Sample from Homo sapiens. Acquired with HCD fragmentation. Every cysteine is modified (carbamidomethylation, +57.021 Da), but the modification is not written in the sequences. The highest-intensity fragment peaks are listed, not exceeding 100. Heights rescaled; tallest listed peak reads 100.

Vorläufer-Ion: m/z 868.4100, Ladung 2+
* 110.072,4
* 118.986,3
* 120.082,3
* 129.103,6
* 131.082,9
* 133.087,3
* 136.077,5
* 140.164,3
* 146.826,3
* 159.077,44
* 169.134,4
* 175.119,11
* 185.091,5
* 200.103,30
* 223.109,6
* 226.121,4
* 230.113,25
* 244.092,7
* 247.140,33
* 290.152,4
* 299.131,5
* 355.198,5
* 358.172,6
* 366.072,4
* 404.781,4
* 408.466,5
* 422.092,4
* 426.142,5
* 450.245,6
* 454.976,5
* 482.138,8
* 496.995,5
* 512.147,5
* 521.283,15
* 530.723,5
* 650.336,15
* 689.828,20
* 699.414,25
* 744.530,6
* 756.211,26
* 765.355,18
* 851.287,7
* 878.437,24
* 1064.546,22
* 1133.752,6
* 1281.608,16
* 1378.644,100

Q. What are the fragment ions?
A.
y1 +R	175.119
y3 +FQ	450.245
y4 +A	521.283
y6 +DE	765.355
y7 +L	878.437
y9 +SV	1064.546
y12 +PGC	1378.644
y12^2+	689.828
b2 +SA	159.077
b3 +A	230.113
b4 +Q	358.172
a2	131.082
internal AQ	200.103
internal QP	226.121
imm(F)	120.082

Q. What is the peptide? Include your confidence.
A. SAAQPGCSVLDEAFQR
Assignment confidence: high, 99%
Not ruled out: none

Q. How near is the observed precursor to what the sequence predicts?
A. Against the calculated m/z of 868.4070, the error is +3.4 ppm.

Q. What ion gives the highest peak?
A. m/z 1378.644 = y12; the last 12 residues (PGCSVLDEAFQR), charge 1+.

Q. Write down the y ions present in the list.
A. y1, y3, y4, y6, y7, y9 and y12.

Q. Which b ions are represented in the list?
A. b2, b3 and b4.